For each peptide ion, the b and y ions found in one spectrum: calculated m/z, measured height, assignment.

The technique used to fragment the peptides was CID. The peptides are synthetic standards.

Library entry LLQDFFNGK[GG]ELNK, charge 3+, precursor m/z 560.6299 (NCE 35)
(227.175, 32)(b2+) (261.156, 14)(y2+) (355.234, 8)(b3+) (373.214, 2)(y5++) (374.240, 3)(y3+)
(401.725, 8)(y6++) (458.746, 4)(y7++) (470.261, 6)(b4+) (503.282, 3)(y4+) (532.280, 24)(y8++)
(589.304, 3)(b9++) (605.814, 14)(y9++) (617.329, 9)(b5+) (653.825, 5)(b10++) (663.328, 32)(y10++)
(710.367, 10)(b11++) (727.357, 100)(y11++) (745.420, 2)(y5+) (764.398, 3)(b6+) (767.388, 3)(b12++)
(783.899, 21)(y12++) (802.442, 5)(y6+) (878.441, 7)(b7+) (916.485, 2)(y7+) (935.462, 1)(b8+)
(1063.553, 2)(y8+)

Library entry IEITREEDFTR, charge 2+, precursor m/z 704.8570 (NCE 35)
(243.134, 3)(b2+) (276.167, 1)(y2+) (398.677, 2)(y6++) (423.235, 65)(y3+) (476.728, 2)(y7++)
(527.252, 2)(y8++) (538.262, 12)(y4+) (583.794, 50)(y9++) (613.367, 4)(b5+) (617.801, 1)(b10++)
(648.315, 2)(y10++) (667.305, 7)(y5+) (742.409, 5)(b6+) (796.347, 8)(y6+) (871.452, 12)(b7+)
(986.479, 100)(b8+) (1133.547, 5)(b9+) (1234.595, 6)(b10+)

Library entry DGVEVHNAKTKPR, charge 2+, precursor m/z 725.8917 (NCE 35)
(272.172, 8)(y2+) (400.267, 5)(y3+) (401.167, 5)(b4+) (407.748, 2)(y7++) (476.278, 12)(y8++)
(500.235, 2)(b5+) (501.314, 12)(y4+) (526.262, 24)(b10++) (590.333, 13)(y10++) (629.409, 10)(y5+)
(637.294, 9)(b6+) (638.836, 3)(b12++) (639.867, 4)(y11++) (668.378, 100)(y12++) (700.446, 13)(y6+)
(751.337, 5)(b7+) (814.489, 25)(y7+) (822.374, 6)(b8+) (950.469, 5)(b9+) (951.548, 38)(y8+)
(1050.617, 6)(y9+) (1051.517, 5)(b10+) (1179.659, 9)(y10+)

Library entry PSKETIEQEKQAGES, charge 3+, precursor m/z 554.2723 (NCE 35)
(185.092, 1)(b2+) (235.092, 2)(y2+) (292.114, 2)(y3+) (313.187, 3)(b3+) (328.684, 2)(b6++)
(363.151, 2)(y4+) (393.206, 7)(b7++) (438.707, 3)(y8++) (442.230, 4)(b4+) (457.235, 11)(b8++)
(491.210, 2)(y5+) (503.228, 3)(y9++) (521.756, 20)(b9++) (543.277, 2)(b5+) (585.804, 4)(b10++)
(610.294, 1)(y11++) (619.305, 14)(y6+) (649.833, 10)(b11++) (656.361, 14)(b6+) (685.352, 46)(b12++)
(713.862, 41)(b13++) (738.862, 4)(y13++) (748.347, 15)(y7+) (778.384, 100)(b14++) (782.378, 14)(y14++)
(785.404, 9)(b7+) (876.406, 7)(y8+) (913.463, 2)(b8+) (1005.448, 2)(y9+) (1042.505, 3)(b9+)